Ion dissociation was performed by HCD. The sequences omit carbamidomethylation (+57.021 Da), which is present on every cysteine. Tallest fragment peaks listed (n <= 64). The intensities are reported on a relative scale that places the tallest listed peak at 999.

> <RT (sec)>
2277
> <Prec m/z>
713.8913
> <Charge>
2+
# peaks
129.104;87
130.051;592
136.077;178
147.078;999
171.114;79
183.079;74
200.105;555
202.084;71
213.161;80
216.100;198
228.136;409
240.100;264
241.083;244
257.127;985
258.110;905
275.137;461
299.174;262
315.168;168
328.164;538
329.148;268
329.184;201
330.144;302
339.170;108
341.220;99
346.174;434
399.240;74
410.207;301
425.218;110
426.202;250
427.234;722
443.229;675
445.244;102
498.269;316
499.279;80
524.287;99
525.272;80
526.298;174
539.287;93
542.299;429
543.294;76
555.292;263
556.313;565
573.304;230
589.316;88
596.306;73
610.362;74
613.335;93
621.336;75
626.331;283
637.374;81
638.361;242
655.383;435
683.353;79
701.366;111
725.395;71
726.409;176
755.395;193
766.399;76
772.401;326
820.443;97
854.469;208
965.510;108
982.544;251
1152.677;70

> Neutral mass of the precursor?
With 1.00728 as the proton mass, (m/z − 1.00728) × 2 = 1425.768 Da.

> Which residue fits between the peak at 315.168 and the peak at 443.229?
The gap comes to 128.061. The residue that fits is glutamine (Q), residue mass 128.059.

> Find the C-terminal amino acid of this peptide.
Q = glutamine.

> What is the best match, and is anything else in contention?
INSQLVAQQVAQQ - almost certain

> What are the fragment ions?
147.078 -> y(1)+; 275.137 -> y(2)+; 346.174 -> y(3)+; 445.244 -> y(4)+; 573.304 -> y(5)+; 701.366 -> y(6)+; 772.401 -> y(7)+; 228.136 -> b(2)+; 315.168 -> b(3)+; 443.229 -> b(4)+; 556.313 -> b(5)+; 655.383 -> b(6)+; 982.544 -> b(9)+; 130.051 -> y(1)-NH3+; 257.127 -> y(2)-H2O+; 258.110 -> y(2)-NH3+; 328.164 -> y(3)-H2O+; 329.148 -> y(3)-NH3+; 427.234 -> y(4)-H2O+; 425.218 -> b(4)-H2O+; 426.202 -> b(4)-NH3+; 539.287 -> b(5)-NH3+; 637.374 -> b(6)-H2O+; 638.361 -> b(6)-NH3+; 965.510 -> b(9)-NH3+; 171.114 -> internal VA; 200.105 -> internal AQ; 202.084 -> internal NS; 213.161 -> internal LV; 216.100 -> internal SQ; 299.174 -> internal VAQ; 329.184 -> internal SQL; 330.144 -> internal NSQ; 341.220 -> internal QLV

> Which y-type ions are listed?
y1, y2, y3, y4, y5, y6 and y7.